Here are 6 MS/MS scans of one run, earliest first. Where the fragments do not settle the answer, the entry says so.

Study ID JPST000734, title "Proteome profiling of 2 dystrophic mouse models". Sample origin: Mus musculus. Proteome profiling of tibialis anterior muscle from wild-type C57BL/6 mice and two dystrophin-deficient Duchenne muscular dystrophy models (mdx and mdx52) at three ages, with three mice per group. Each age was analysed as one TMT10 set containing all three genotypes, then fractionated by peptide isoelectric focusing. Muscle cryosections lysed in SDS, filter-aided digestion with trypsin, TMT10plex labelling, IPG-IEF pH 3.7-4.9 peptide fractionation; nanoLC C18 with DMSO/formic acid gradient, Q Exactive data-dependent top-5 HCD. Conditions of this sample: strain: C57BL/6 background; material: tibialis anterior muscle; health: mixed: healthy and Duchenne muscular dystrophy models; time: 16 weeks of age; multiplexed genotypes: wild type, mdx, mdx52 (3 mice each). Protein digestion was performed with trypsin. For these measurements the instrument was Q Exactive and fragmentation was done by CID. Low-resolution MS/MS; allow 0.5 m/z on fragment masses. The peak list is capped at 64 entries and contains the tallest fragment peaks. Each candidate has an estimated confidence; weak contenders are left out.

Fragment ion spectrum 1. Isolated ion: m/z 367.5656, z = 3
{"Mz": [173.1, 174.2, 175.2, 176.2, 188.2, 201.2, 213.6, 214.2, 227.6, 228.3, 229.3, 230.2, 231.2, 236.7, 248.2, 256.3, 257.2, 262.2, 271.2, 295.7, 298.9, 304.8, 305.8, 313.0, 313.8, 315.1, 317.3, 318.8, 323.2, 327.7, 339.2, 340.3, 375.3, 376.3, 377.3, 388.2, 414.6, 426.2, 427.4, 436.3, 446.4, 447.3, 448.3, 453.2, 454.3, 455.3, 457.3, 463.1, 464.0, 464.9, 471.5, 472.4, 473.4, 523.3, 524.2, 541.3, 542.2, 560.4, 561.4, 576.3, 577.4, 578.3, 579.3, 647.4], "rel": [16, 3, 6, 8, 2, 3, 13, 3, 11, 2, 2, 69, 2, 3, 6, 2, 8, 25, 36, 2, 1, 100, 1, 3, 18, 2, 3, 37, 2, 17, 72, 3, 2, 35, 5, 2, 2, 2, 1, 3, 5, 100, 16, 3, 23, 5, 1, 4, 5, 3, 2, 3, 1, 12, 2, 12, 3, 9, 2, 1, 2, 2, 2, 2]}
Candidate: [TMT6plex]-RRLPSSR (outside chance); else [TMT6plex]-SRSPIRR (outside chance)
The fragments do not clearly separate these candidates.
Precursor neutral mass: 1099.675 Da
Explained peaks under the best match:
262.2  y2
446.4  y4
464.0  b6^2+

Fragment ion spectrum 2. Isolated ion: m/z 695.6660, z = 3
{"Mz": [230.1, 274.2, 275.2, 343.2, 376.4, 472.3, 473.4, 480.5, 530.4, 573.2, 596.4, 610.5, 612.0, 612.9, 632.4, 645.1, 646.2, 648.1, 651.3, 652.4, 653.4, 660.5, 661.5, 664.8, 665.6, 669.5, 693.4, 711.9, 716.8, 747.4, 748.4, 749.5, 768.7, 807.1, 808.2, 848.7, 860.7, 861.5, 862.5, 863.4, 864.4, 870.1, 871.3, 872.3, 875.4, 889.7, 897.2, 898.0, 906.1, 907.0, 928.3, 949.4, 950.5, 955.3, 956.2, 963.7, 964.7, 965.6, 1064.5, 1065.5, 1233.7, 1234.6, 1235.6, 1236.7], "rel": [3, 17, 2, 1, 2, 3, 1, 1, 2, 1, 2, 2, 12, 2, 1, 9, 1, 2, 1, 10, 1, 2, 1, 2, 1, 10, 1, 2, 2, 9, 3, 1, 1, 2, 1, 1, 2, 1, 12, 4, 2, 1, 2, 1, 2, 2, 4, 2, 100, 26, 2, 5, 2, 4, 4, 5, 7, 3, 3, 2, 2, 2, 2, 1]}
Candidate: no peptide assigned
Precursor neutral mass: 2083.976 Da

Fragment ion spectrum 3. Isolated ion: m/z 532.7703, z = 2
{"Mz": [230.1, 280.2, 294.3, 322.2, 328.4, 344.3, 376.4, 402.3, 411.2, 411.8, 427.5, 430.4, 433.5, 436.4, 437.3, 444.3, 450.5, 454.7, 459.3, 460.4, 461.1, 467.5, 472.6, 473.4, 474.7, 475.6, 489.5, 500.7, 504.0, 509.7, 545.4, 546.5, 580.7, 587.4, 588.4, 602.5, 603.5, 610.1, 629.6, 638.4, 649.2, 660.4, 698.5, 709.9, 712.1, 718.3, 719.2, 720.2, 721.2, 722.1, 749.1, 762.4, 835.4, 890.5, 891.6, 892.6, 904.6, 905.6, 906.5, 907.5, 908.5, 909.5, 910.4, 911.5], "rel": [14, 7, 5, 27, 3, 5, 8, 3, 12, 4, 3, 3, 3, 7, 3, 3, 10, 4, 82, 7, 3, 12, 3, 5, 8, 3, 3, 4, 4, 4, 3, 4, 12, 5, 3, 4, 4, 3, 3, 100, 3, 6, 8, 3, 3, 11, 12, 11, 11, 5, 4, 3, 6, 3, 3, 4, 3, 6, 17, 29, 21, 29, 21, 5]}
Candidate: no confident match
Precursor neutral mass: 1063.526 Da

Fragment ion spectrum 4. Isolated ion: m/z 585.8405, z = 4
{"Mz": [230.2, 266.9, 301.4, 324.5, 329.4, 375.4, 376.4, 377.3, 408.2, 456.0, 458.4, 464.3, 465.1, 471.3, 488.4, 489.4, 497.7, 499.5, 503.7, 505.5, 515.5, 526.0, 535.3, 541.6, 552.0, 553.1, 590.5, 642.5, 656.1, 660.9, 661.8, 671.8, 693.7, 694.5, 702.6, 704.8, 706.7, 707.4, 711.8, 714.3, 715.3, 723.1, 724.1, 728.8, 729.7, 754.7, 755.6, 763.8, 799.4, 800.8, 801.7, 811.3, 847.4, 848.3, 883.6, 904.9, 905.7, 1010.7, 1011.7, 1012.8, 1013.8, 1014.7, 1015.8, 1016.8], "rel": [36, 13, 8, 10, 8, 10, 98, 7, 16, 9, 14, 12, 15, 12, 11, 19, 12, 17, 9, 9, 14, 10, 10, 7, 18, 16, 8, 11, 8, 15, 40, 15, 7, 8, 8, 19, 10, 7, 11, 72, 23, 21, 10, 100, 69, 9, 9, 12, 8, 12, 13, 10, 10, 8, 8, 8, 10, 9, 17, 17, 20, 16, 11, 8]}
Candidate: [TMT6plex]-EVGRGSYGVVYEAVIRK[TMT6plex] (uncertain)
Precursor neutral mass: 2339.333 Da
Explained peaks:
728.8  b5
376.4  y1
661.8  y16^3+
458.4  b2
515.5  b3
763.8  b12^2+ or y11^2+
754.7  b12-H2O^2+ or y11-H2O^2+
799.4  b13^2+
377.3  y1 isotope

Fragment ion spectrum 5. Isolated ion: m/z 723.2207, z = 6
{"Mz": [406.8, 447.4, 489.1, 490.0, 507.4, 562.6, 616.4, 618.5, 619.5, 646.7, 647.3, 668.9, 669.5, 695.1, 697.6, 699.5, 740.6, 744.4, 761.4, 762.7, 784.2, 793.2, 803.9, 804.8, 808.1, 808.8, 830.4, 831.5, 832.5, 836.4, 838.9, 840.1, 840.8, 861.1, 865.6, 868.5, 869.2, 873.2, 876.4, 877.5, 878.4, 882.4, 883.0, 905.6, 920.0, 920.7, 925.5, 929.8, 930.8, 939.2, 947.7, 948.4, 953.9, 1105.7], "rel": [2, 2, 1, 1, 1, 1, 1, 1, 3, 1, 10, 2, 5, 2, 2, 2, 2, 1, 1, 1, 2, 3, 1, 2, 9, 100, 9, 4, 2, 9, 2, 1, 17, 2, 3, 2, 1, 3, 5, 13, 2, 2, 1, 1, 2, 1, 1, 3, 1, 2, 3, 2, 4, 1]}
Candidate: unknown
Precursor neutral mass: 4333.281 Da

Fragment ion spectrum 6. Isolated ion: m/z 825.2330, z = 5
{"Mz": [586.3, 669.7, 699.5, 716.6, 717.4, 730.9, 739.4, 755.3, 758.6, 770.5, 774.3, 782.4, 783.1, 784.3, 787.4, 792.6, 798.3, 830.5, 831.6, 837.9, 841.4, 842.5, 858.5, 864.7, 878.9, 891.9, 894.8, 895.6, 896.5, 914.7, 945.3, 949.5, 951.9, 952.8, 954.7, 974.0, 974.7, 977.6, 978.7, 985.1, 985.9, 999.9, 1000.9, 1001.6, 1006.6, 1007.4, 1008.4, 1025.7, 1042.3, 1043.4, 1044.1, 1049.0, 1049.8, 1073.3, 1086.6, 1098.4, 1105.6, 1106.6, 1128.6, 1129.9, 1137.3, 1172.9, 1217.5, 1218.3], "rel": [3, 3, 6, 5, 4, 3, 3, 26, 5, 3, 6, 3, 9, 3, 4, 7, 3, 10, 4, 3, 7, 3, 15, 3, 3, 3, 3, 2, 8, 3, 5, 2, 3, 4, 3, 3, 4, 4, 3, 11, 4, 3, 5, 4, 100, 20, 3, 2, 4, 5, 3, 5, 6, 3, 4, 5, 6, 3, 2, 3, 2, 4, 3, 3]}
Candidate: none found
Precursor neutral mass: 4121.129 Da